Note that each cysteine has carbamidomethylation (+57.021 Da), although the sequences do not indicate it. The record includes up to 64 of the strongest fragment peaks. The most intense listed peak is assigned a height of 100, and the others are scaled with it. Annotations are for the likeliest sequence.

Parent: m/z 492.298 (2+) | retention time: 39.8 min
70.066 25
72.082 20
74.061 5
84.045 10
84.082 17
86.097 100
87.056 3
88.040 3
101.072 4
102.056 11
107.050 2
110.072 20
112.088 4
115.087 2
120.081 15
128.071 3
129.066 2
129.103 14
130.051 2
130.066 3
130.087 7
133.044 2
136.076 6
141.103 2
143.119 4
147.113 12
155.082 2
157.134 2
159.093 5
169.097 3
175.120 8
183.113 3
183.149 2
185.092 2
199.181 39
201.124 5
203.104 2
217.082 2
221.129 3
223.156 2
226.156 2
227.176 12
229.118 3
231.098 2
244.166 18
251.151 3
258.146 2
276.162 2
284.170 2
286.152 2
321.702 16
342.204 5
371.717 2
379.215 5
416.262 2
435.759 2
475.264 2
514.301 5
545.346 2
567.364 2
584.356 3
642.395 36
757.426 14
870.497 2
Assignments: 147.113 y(1) +K; 545.346 y(4) +IRE; 642.395 y(5) +P; 321.702 y(5)++; 757.426 y(6) +D; 379.215 y(6)++; 435.759 y(7)++ +L; 227.176 b(2) +LL; 342.204 b(3) +D; 129.103 y(1)-H2O; 130.087 y(1)-NH3; 258.146 y(2)-H2O; 199.181 a(2); 201.124 internal LD-CO; 229.118 internal LD; 286.152 internal RE; 70.066 imm. P; 84.045 imm. E-H2O; 84.082 imm. K-NH3; 86.097 imm. L/I; 88.040 imm. D; 102.056 imm. E; 112.088 imm. R-NH3
Top candidate: LLDPIREK (98%)
Monoisotopic mass: 982.5811 Da
Bonds covered: 5 of 7
Source protein: Tyrosine--tRNA ligase, cytoplasmic (YARS1, P54577)
Position in protein: 320-327
Measured neutral mass: 982.581 Da

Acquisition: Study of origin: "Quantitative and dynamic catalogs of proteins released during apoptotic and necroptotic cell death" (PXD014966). The sample material stems from Homo sapiens. The enzyme used for digestion was trypsin. Frag. method: HCD.